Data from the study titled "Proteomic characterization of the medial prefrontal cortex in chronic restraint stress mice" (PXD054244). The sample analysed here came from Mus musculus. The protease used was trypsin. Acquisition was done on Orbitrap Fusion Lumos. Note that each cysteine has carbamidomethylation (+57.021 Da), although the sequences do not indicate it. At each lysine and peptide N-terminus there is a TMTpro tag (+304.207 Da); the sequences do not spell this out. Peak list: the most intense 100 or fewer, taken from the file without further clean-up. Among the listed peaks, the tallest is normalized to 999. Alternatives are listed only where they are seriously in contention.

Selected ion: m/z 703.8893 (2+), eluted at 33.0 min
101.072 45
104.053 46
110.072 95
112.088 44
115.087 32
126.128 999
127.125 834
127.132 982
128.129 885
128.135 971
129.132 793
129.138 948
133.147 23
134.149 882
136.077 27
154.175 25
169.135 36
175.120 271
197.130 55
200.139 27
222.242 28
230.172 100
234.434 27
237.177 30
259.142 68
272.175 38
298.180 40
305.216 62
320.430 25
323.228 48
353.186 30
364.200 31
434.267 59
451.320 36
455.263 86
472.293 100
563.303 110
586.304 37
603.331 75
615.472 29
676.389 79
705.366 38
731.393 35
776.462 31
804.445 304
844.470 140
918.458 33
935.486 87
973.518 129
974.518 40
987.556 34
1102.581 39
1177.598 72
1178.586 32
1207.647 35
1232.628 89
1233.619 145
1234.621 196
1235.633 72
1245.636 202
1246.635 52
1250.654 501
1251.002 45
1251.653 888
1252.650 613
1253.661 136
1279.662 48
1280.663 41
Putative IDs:
#1 EELQMPVTR - almost certain, 99%
Modifications: only the fixed ones; Formula: C54[13C]7H104N14[15N]2O19S; Mass error: +5.7 ppm; Intensity explained: 69%; Cleavages seen: 6 of 8; From protein: Katanin p60 ATPase-containing subunit A-like 1 (Katnal1, Q8K0T4); Location: 448-456; Order not fixed by the main ion series: P6-T8
Ions assigned: imm Q 101.072, imm M 104.053, imm R-NH3 112.088, tag reporter 126.128, tag reporter 127.125, tag reporter 127.132, tag reporter 128.129, tag reporter 128.135, tag reporter 129.132, tag reporter 129.138, tag reporter 133.147, tag reporter 134.149, y1 175.120, y2-NH3 259.142, internal PVT 298.180, whole tag 305.216, y4-NH3 455.263, y4 472.293, b2 563.303, y5-NH3 586.304, y5 603.331, b3 676.389, y6 731.393, b4 804.445, y7 844.470, b5-NH3 918.458, b5 935.486, y8 973.518, y8 M+1 974.518